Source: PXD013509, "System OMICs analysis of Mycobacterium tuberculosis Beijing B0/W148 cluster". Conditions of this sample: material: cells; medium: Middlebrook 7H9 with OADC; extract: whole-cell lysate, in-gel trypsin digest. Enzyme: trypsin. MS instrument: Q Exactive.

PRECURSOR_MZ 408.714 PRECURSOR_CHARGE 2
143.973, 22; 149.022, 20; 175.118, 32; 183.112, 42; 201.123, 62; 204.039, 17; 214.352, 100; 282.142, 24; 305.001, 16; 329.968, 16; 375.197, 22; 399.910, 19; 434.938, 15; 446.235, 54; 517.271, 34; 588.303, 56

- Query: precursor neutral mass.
  (m/z − 1.00728) × 2 = 815.413 Da.

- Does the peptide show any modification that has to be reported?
  Modifications to report: none.

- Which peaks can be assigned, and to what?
  * 201.123 = a2
* 588.303 = y6
* 446.235 = y4
* 517.271 = y5
* 175.118 = y1
* 282.142 = b3-H2O
* 375.197 = y3

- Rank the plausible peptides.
  EVAAAAER (0.99)

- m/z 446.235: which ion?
  The ion at m/z 446.235 is y4, corresponding to the last 4 residues (AAER), charge 1+.